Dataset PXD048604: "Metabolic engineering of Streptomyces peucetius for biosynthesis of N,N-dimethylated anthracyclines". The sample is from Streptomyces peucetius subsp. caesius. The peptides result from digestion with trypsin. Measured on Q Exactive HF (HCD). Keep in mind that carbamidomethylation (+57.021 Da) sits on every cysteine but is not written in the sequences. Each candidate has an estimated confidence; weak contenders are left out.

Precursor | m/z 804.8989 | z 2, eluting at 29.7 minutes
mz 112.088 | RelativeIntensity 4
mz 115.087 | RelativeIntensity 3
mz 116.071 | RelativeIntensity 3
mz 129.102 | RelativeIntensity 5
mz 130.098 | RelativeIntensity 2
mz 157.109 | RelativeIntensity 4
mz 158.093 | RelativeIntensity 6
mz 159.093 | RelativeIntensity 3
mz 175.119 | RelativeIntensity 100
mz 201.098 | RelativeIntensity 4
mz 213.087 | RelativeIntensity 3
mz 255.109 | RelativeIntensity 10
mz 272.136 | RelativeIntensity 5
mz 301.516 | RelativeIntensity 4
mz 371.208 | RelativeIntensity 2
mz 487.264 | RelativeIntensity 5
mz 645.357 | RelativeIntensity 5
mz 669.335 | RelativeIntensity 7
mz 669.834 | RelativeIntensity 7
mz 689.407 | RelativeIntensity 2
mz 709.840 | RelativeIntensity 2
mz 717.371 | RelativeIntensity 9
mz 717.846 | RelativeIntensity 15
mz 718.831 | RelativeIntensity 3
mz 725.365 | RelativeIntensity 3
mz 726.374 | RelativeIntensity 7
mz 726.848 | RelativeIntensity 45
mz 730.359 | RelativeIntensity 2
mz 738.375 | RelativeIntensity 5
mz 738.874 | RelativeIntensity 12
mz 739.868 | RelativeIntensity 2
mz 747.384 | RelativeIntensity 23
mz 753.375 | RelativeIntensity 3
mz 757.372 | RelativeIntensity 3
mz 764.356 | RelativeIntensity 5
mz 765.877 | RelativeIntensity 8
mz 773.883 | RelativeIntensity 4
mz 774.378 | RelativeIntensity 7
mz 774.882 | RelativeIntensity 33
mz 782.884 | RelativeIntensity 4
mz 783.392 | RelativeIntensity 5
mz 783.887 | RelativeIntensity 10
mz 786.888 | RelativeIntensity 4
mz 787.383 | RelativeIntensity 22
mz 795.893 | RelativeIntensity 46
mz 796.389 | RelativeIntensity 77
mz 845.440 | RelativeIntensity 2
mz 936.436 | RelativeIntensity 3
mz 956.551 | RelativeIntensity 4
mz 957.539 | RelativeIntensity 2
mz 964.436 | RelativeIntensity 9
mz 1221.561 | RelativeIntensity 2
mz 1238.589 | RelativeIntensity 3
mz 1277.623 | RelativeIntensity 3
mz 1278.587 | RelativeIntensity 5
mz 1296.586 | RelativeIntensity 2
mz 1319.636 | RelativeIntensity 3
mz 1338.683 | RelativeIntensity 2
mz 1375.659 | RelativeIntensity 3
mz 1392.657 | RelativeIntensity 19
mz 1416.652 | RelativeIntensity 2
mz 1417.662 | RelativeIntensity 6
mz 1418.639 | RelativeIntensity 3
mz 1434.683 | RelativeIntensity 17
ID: DRVTYEAEWAGRR
How sure: 99%
Elemental formula: C69H105N23O22 | Precursor mass error: +1.7 ppm | Matched intensity: 61% | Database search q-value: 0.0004 | Organism: Streptomyces peucetius | Neutral mass: 1607.783 Da
Labelled peaks:
mz 112.088 | RelativeIntensity 4 | assignment imm R-NH3
mz 115.087 | RelativeIntensity 3 | assignment unknown
mz 116.071 | RelativeIntensity 3 | assignment unknown
mz 129.102 | RelativeIntensity 5 | assignment unknown
mz 130.098 | RelativeIntensity 2 | assignment unknown
mz 157.109 | RelativeIntensity 4 | assignment y1-H2O
mz 158.093 | RelativeIntensity 6 | assignment y1-NH3
mz 159.093 | RelativeIntensity 3 | assignment imm W
mz 175.119 | RelativeIntensity 100 | assignment y1
mz 201.098 | RelativeIntensity 4 | assignment unknown
mz 213.087 | RelativeIntensity 3 | assignment unknown
mz 255.109 | RelativeIntensity 10 | assignment b2-NH3
mz 272.136 | RelativeIntensity 5 | assignment b2
mz 301.516 | RelativeIntensity 4 | assignment unknown
mz 371.208 | RelativeIntensity 2 | assignment b3
mz 487.264 | RelativeIntensity 5 | assignment unknown
mz 645.357 | RelativeIntensity 5 | assignment y5
mz 669.335 | RelativeIntensity 7 | assignment y11++
mz 669.834 | RelativeIntensity 7 | assignment y11++ isotope
mz 689.407 | RelativeIntensity 2 | assignment unknown
mz 709.840 | RelativeIntensity 2 | assignment unknown
mz 717.371 | RelativeIntensity 9 | assignment unknown
mz 717.846 | RelativeIntensity 15 | assignment b12++
mz 718.831 | RelativeIntensity 3 | assignment unknown
mz 725.365 | RelativeIntensity 3 | assignment unknown
mz 726.374 | RelativeIntensity 7 | assignment unknown
mz 726.848 | RelativeIntensity 45 | assignment unknown
mz 730.359 | RelativeIntensity 2 | assignment unknown
mz 738.375 | RelativeIntensity 5 | assignment y12-H2O++
mz 738.874 | RelativeIntensity 12 | assignment y12-NH3++
mz 739.868 | RelativeIntensity 2 | assignment unknown
mz 747.384 | RelativeIntensity 23 | assignment y12++
mz 753.375 | RelativeIntensity 3 | assignment unknown
mz 757.372 | RelativeIntensity 3 | assignment y6-NH3
mz 764.356 | RelativeIntensity 5 | assignment b6
mz 765.877 | RelativeIntensity 8 | assignment unknown
mz 773.883 | RelativeIntensity 4 | assignment unknown
mz 774.378 | RelativeIntensity 7 | assignment unknown
mz 774.882 | RelativeIntensity 33 | assignment unknown
mz 782.884 | RelativeIntensity 4 | assignment unknown
mz 783.392 | RelativeIntensity 5 | assignment unknown
mz 783.887 | RelativeIntensity 10 | assignment unknown
mz 786.888 | RelativeIntensity 4 | assignment unknown
mz 787.383 | RelativeIntensity 22 | assignment unknown
mz 795.893 | RelativeIntensity 46 | assignment precursor-H2O++
mz 796.389 | RelativeIntensity 77 | assignment precursor-NH3++
mz 845.440 | RelativeIntensity 2 | assignment y7
mz 936.436 | RelativeIntensity 3 | assignment unknown
mz 956.551 | RelativeIntensity 4 | assignment unknown
mz 957.539 | RelativeIntensity 2 | assignment unknown
mz 964.436 | RelativeIntensity 9 | assignment b8
mz 1221.561 | RelativeIntensity 2 | assignment b10
mz 1238.589 | RelativeIntensity 3 | assignment y10
mz 1277.623 | RelativeIntensity 3 | assignment unknown
mz 1278.587 | RelativeIntensity 5 | assignment b11
mz 1296.586 | RelativeIntensity 2 | assignment unknown
mz 1319.636 | RelativeIntensity 3 | assignment y11-H2O
mz 1338.683 | RelativeIntensity 2 | assignment unknown
mz 1375.659 | RelativeIntensity 3 | assignment unknown
mz 1392.657 | RelativeIntensity 19 | assignment unknown
mz 1416.652 | RelativeIntensity 2 | assignment b12-H2O
mz 1417.662 | RelativeIntensity 6 | assignment b12-NH3
mz 1418.639 | RelativeIntensity 3 | assignment unknown
mz 1434.683 | RelativeIntensity 17 | assignment b12